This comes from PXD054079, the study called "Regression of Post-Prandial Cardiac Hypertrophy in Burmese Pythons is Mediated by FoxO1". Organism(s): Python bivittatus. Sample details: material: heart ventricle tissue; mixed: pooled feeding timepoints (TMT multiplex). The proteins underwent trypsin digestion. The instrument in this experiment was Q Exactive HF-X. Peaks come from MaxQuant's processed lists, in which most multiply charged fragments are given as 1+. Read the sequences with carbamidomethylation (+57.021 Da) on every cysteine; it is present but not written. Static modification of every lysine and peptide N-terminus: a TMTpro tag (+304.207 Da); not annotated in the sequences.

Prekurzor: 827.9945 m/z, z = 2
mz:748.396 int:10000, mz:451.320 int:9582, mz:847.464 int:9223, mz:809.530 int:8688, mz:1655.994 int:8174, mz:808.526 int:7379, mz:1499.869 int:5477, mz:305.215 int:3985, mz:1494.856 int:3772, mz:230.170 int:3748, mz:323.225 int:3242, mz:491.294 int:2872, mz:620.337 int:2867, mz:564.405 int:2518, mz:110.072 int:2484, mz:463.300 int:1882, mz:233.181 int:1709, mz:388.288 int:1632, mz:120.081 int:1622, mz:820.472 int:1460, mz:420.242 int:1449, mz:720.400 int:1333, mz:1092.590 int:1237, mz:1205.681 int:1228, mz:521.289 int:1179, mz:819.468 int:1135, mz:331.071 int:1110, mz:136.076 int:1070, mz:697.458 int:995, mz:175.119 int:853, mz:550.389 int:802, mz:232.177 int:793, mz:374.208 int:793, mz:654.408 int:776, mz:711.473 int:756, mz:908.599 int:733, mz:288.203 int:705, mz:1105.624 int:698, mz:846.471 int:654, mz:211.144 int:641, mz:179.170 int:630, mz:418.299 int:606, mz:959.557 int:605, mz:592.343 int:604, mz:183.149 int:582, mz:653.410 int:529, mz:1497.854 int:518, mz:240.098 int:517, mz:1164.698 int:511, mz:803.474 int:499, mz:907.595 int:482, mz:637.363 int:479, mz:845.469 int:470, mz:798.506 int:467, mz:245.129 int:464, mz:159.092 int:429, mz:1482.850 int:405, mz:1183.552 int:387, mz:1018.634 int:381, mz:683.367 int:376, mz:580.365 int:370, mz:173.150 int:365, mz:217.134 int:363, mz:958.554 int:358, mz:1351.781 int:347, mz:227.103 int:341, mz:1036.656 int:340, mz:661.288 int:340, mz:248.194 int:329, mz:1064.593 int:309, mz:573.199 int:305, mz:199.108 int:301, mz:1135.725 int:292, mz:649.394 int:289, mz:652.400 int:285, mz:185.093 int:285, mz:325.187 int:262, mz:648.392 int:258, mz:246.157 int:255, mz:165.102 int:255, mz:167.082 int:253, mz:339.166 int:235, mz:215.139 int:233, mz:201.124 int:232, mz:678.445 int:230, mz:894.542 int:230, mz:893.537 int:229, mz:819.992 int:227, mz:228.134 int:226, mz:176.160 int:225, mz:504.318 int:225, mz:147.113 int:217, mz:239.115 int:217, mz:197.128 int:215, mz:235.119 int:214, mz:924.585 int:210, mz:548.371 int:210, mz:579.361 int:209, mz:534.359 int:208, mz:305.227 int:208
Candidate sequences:
- WEQVPFIK: near certain, 99%
Modifications: only the fixed ones | Theoretical neutral mass: 1653.9740 Da | Mass error: +0.3 ppm | Backbone bonds with an ion: 7 of 7 | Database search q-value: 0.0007 | From protein: Thymidylate kinase (DTYMK, A0A9F2R721) | Position in protein: 77-84 | Taxon: Python bivittatus | Precursor neutral mass: 1653.974 Da | Residues whose order the peaks leave open: none
Peak assignments:
m/z 120.081: Imm-F
m/z 159.092: Imm-W
m/z 197.128: internal VP
m/z 217.134: internal PF-28
m/z 228.134: internal QV
m/z 245.129: internal PF
m/z 305.215: whole tag
m/z 325.187: internal QVP
m/z 451.320: y1
m/z 463.300: a1
m/z 491.294: b1
m/z 564.405: y2
m/z 592.343: a2
m/z 620.337: b2
m/z 711.473: y3
m/z 720.400: a3
m/z 748.396: b3
m/z 808.526: y4
m/z 819.468: a4
m/z 847.464: b4
m/z 907.595: y5
m/z 1018.634: y6-17
m/z 1164.698: y7